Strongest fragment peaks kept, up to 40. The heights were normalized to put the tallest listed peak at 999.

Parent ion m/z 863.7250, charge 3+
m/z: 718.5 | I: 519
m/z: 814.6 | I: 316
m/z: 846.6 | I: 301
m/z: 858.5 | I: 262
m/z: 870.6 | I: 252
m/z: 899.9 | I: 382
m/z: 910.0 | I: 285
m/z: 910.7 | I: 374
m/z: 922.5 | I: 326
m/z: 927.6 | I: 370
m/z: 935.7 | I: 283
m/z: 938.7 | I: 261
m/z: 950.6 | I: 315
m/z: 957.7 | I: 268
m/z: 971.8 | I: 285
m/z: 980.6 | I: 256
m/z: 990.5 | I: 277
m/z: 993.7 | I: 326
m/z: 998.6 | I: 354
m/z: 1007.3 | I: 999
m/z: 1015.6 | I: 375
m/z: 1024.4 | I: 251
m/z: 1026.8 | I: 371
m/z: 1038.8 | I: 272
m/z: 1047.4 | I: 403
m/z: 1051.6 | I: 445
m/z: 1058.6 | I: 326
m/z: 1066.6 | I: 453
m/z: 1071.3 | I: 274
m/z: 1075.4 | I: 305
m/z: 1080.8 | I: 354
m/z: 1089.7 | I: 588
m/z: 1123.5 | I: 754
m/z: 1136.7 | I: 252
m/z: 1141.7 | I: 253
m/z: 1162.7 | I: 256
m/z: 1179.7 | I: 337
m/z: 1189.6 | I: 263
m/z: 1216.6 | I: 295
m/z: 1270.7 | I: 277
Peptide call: MSKPPASDPFSSSFGGSGFPDDPFK [0.90]
Mods: none
Precursor error: +0.1 ppm
Cleavages seen: 7 of 24
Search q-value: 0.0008
Organism: Pogona vitticeps
Observed mass: 2588.153 Da
Peaks accounted for: 1123.5 (y11), 718.5 (y6), 1066.6 (y10), 922.5 (y8), 1058.6 (b10), 814.6 (b8), 1270.7 (y12), 980.6 (y19-H2O++)

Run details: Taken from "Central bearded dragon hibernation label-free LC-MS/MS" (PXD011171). Organism: Pogona vitticeps. Peptides were produced with trypsin as the protease. Instrument | Orbitrap Fusion Lumos. Low-resolution MS/MS; allow 0.5 m/z on fragment masses.